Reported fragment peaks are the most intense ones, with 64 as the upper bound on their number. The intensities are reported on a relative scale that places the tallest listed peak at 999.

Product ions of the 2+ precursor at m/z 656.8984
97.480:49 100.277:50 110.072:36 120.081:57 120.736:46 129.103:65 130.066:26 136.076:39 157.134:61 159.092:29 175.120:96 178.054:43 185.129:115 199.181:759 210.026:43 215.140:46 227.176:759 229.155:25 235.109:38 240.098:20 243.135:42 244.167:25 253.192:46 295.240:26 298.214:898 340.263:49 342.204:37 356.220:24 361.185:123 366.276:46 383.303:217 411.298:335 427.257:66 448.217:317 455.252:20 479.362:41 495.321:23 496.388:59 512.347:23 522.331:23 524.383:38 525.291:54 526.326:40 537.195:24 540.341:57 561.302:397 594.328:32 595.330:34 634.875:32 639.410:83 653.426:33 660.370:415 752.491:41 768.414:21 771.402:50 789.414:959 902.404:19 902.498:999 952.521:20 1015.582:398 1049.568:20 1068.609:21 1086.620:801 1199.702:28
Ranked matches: {"LIALLEVLSGER": "99%"}
Chemical formula: C59H105N15O18; Calculated monoisotopic mass: 1311.7762 Da; Precursor mass error: +4.6 ppm; Matched intensity: 86%; Bonds covered: 10 of 11
Interpreted peaks: 157.13: int. IA-CO; 175.12: y1+; 185.13: int. IA; 199.18: a2+; 215.14: int. LE-CO; 227.18: b2+; 243.14: int. LE; 298.21: b3+; 342.20: int. LEV; 356.22: int. LLE; 361.19: y3+; 383.30: a4+; 411.30: b4+; 427.26: int. ALLE; 448.22: y4+; 496.39: a5+; 524.38: b5+; 561.30: y5+; 653.43: b6+; 660.37: y6+; 752.49: b7+; 771.40: y7-H2O+; 789.41: y7+; 902.50: y8+; 1015.58: y9+; 1068.61: y10-H2O+; 1086.62: y10+; 1199.70: y11+

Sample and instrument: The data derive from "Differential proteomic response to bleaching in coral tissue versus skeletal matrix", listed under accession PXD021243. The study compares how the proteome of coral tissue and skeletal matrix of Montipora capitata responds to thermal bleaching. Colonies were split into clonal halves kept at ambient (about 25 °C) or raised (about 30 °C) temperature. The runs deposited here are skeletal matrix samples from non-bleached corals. The sample: organism: Montipora capitata; material: skeletal matrix; treatment: non-bleached. Proteolysis was carried out with trypsin. Instrument = Q Exactive; fragmentation = HCD.